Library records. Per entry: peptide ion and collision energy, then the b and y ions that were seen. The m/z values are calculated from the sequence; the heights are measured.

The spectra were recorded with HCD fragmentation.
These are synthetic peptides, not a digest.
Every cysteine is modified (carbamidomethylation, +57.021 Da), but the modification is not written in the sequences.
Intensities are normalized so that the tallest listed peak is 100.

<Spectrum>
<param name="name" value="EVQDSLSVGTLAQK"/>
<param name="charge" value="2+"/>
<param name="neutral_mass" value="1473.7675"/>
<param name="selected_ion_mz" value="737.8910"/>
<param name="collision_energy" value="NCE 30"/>
<mz_values>147.113 229.118 275.171 346.208 357.177 459.293 559.236 560.340 617.362 623.836 673.370 716.430 803.462 916.546 1003.578 1118.605 1246.664 1328.669</mz_values>
<intensity_values>22 11 12 30 11 12 5 10 79 4 39 35 100 32 36 50 15 3</intensity_values>
<ion>"y1+" "b2+" "y2+" "y3+" "b3+" "y4+" "b5+" "y5+" "y6+" "y12++" "y13++" "y7+" "y8+" "y9+" "y10+" "y11+" "y12+" "b13+"</ion>
</Spectrum>

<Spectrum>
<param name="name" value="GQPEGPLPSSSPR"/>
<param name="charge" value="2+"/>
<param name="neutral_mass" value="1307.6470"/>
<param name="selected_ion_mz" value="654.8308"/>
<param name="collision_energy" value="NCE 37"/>
<mz_values>175.119 186.087 272.172 283.140 315.664 359.204 372.206 412.183 420.732 446.236 449.243 469.204 513.764 533.268 562.291 626.320 630.321 679.341 743.405 840.457 863.426 897.479 1026.521 1037.490 1123.574</mz_values>
<intensity_values>2 24 6 1 11 3 1 1 1 4 2 1 1 7 21 1 100 1 6 32 1 78 21 1 39</intensity_values>
<ion>"y1+" "b2+" "y2+" "b3+" "y6++" "y3+" "y7++" "b4+" "y8++" "y4+" "y9++" "b5+" "y10++" "y5+" "y11++" "y12++" "y6+" "b7+" "y7+" "y8+" "b9+" "y9+" "y10+" "b11+" "y11+"</ion>
</Spectrum>

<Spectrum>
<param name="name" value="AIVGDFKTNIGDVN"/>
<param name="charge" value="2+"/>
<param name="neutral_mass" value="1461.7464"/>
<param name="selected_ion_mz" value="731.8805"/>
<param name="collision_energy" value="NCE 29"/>
<mz_values>133.061 185.128 232.129 284.197 341.218 456.245 603.314 616.320 631.305 731.409 832.456 860.447 946.499 1007.516 1059.583 1122.543 1179.564 1231.632 1278.632</mz_values>
<intensity_values>15 100 11 21 5 7 4 8 7 13 6 4 11 10 14 5 21 37 21</intensity_values>
<ion>"y1+" "b2+" "y2+" "b3+" "b4+" "b5+" "b6+" "b12++" "y6+" "b7+" "b8+" "y8+" "b9+" "y9+" "b10+" "y10+" "y11+" "b12+" "y12+"</ion>
</Spectrum>

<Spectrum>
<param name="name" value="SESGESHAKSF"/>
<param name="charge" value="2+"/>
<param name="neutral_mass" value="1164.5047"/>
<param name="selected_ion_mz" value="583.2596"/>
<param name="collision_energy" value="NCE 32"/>
<mz_values>166.086 217.082 253.118 381.213 475.222 676.341 785.306 862.405 913.401 949.437</mz_values>
<intensity_values>17 100 38 18 46 19 14 26 17 87</intensity_values>
<ion>"y1+" "b2+" "y2+" "y3+" "y9++" "y6+" "b8+" "y8+" "b9+" "y9+"</ion>
</Spectrum>

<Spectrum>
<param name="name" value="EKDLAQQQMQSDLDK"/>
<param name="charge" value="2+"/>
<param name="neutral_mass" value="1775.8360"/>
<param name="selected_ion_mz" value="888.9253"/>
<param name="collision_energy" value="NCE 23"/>
<mz_values>147.113 258.145 262.140 373.172 375.224 486.256 490.251 557.293 577.283 646.301 685.352 701.817 702.843 705.341 760.357 813.410 815.872 824.404 836.382 941.469 964.440 1092.499 1200.568 1220.558 1291.595 1402.627 1404.679 1519.706</mz_values>
<intensity_values>36 13 47 47 56 37 30 28 58 46 37 10 10 46 7 31 38 49 51 13 67 74 26 91 100 29 23 39</intensity_values>
<ion>"y1+" "b2+" "y2+" "b3+" "y3+" "b4+" "y4+" "b5+" "y5+" "y11++" "b6+" "b12++" "y12++" "y6+" "y13++" "b7+" "b14++" "y14++" "y7+" "b8+" "y8+" "y9+" "b10+" "y10+" "y11+" "b12+" "y12+" "y13+"</ion>
</Spectrum>

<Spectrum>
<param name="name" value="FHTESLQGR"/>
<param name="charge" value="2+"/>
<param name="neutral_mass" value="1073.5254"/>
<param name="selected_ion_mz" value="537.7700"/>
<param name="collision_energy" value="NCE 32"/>
<mz_values>175.119 232.140 285.135 360.199 386.182 464.236 473.283 515.225 560.315 602.257 689.358 715.341 790.405 843.400 900.421 927.464</mz_values>
<intensity_values>3 3 94 3 7 37 3 1 16 1 25 1 100 1 1 1</intensity_values>
<ion>"y1+" "y2+" "b2+" "y3+" "b3+" "y8++" "y4+" "b4+" "y5+" "b5+" "y6+" "b6+" "y7+" "b7+" "b8+" "y8+"</ion>
</Spectrum>

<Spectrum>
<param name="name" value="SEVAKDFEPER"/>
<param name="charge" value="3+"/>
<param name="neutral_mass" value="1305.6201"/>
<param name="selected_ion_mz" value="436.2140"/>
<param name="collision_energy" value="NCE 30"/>
<mz_values>175.119 201.111 217.082 304.162 316.150 387.187 401.214 460.727 496.246 530.257 545.780 610.301 630.309 677.325 777.378 792.352 920.447 991.484</mz_values>
<intensity_values>27 14 68 9 6 1 97 46 40 18 34 4 5 48 5 100 20 8</intensity_values>
<ion>"y1+" "y3++" "b2+" "y2+" "b3+" "b4+" "y3+" "y7++" "y8++" "y4+" "y9++" "y10++" "b6+" "y5+" "b7+" "y6+" "y7+" "y8+"</ion>
</Spectrum>

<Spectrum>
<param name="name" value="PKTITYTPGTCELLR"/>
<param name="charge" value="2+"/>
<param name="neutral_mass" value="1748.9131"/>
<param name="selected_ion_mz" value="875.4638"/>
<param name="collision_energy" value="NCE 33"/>
<mz_values>175.119 226.155 327.203 401.287 440.287 541.334 690.360 704.398 805.445 826.937 848.429 945.482 1046.530 1209.593 1310.641 1423.725 1524.773</mz_values>
<intensity_values>18 52 26 7 9 9 5 11 8 10 6 100 43 44 79 28 47</intensity_values>
<ion>"y1+" "b2+" "b3+" "y3+" "b4+" "b5+" "y5+" "b6+" "b7+" "y14++" "y7+" "y8+" "y9+" "y10+" "y11+" "y12+" "y13+"</ion>
</Spectrum>